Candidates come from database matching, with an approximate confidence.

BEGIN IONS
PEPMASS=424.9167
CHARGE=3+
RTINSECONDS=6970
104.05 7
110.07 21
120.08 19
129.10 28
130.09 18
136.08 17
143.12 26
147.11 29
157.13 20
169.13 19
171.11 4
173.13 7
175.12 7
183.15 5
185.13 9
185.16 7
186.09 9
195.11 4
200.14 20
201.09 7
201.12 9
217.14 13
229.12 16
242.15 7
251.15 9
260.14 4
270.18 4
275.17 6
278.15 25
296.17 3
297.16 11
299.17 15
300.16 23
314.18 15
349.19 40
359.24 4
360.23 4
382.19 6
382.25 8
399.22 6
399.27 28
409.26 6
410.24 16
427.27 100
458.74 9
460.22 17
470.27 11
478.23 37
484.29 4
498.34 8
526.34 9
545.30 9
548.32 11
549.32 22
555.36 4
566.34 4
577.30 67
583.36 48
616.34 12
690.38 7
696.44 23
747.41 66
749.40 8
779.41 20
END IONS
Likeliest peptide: KGQIVGIVEAMK (0.99)
Modifications: none | Precursor error: +0.9 ppm | Explained intensity: 70% | Bond coverage: 9 of 11 | Measured neutral mass: 1271.728 Da
Identified fragments: 104.05 is M immonium, 129.10 is y1-H2O, 130.09 is y1-NH3, 143.12 is internal GI-CO, 147.11 is y1, 171.11 is internal GI, 186.09 is internal GQ, 201.09 is internal EA, 201.12 is internal VE-CO, 229.12 is internal VE, 242.15 is internal QI, 260.14 is y2-H2O, 270.18 is internal IVG, 278.15 is y2, 296.17 is b3-H2O, 297.16 is b3-NH3, 299.17 is internal GQI, 300.16 is internal VEA, 314.18 is b3, 349.19 is y3, 399.22 is internal GIVE, 399.27 is a4, 409.26 is b4-H2O, 410.24 is b4-NH3, 427.27 is b4, 460.22 is y4-H2O, 478.23 is y4, 498.34 is a5, 526.34 is b5, 555.36 is a6, 577.30 is y5, 583.36 is b6, 690.38 is y6, 696.44 is b7, 747.41 is y7

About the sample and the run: Conditions of this sample: organism: Helicobacter pylori. The protein sample was treated with trypsin for digestion.